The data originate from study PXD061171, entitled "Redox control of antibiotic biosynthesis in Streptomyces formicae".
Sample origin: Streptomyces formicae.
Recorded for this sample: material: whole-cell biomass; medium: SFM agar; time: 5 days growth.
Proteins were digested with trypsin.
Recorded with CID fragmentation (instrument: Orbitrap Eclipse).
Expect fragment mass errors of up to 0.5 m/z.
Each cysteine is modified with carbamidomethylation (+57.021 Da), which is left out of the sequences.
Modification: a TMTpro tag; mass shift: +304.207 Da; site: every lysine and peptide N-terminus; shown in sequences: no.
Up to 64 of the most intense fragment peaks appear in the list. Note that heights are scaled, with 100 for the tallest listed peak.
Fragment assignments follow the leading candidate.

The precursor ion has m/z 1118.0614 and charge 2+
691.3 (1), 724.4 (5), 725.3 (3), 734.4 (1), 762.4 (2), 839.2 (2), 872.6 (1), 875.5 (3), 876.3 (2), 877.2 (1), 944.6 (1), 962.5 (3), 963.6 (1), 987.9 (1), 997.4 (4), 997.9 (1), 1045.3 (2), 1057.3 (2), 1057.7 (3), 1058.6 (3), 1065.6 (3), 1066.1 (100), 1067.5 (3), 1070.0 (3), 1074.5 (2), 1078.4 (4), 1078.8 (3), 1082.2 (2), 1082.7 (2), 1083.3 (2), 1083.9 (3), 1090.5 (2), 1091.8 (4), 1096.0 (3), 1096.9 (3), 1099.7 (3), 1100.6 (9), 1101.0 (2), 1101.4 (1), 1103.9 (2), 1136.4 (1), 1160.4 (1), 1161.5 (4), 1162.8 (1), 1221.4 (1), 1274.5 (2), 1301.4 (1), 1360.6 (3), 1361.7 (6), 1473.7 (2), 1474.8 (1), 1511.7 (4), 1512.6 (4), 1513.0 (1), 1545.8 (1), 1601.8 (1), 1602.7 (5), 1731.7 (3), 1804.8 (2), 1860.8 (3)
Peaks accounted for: 724.4 is y6, 1360.6 is y12, 875.5 is b6, 962.5 is b7 +S, 1511.7 is b12, 1057.7 is b8-H2O, 1058.6 is b8-NH3, 876.3 is b6 iso1, 963.6 is b7 iso1, 1512.6 is b12 iso1
Rank 1: AEEGALSLSSFDYEVSAR - 0.90
Modified residues: only the fixed ones
Molecular formula: C91[13C]7H152N22[15N]2O35
Calculated mass: 2234.1027 Da
Error: +2.5 ppm
Share of listed intensity explained: 12%
Cleavages seen: 3 of 17
Protein match: Beta sliding clamp (KY5_4063, A0A291QBJ8)
Residues: 37-54
Taxon: Streptomyces formicae
Neutral mass: 2234.108 Da
Order not fixed by the main ion series: A1-L6, L8-D12, Y13-R18